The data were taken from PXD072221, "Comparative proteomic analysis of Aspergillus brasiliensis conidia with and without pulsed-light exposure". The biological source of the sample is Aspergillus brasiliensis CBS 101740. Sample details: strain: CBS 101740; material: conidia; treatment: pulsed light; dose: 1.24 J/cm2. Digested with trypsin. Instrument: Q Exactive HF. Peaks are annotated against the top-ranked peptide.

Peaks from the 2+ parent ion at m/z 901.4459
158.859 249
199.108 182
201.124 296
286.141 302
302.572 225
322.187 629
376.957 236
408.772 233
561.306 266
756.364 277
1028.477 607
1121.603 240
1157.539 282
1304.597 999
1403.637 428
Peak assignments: 199.108 (b2), 201.124 (internal SL), 286.141 (b3), 322.187 (y2), 1028.477 (y8), 1157.539 (y9), 1304.597 (y10), 1403.637 (y11)
Shortlist:
* TPSLVFEYVNNTDFR, probability 99%
Elemental formula: C82H120N20O26 | Precursor mass error: +5.0 ppm | Explained intensity: 68% | Cleavages seen: 7 of 14 | From protein: Casein kinase II subunit alpha (ASPBRDRAFT_30035, A0A1L9UIW5) | Precursor neutral mass: 1800.877 Da | Order taken from the database: T1-P2, Y8-D13, F14-R15